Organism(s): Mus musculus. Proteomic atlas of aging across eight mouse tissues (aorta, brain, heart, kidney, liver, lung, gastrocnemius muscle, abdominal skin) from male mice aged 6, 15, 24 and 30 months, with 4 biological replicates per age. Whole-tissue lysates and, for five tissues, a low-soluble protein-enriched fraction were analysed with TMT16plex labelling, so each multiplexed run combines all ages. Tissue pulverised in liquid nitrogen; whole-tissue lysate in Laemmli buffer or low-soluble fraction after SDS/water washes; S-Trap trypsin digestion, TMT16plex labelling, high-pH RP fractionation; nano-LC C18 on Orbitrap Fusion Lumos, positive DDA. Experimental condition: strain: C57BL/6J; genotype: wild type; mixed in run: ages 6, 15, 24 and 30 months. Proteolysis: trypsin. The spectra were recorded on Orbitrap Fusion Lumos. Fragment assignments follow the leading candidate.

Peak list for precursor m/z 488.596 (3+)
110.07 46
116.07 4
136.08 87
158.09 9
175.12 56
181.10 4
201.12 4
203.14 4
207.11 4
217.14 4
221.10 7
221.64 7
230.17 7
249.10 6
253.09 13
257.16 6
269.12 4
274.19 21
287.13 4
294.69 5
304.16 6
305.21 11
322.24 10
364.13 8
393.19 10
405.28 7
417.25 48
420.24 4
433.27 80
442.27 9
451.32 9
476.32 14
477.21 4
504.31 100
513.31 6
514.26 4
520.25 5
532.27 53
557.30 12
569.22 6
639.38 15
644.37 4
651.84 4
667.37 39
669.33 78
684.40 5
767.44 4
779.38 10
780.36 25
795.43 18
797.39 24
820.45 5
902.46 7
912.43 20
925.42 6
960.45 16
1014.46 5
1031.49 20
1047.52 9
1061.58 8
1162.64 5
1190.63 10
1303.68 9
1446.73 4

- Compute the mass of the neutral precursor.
  Using (m/z − 1.00728) × 3, the mass is 1462.766 Da.

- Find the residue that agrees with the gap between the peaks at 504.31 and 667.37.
  Peak-to-peak difference 163.06; matches tyrosine (Y), residue mass 163.06.

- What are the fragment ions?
  110.07 immonium H, 136.08 immonium Y, 158.09 y1-NH3, 175.12 y1, 253.09 int HD, 287.13 y2-NH3, 304.16 y2, 305.21 tag ion, 405.28 a1, 417.25 y3, 433.27 b1, 476.32 a2, 504.31 b2, 514.26 y4-H2O, 532.27 y4, 639.38 a3, 667.37 b3, 669.33 y5, 767.44 a4, 779.38 y6-H2O, 780.36 y6-NH3, 795.43 b4, 797.39 y6, 960.45 y7, 1014.46 y8-NH3, 1031.49 y8, 1047.52 b6

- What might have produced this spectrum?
  (tmtpro)-QAYQHDLER
Conf.: high, 90%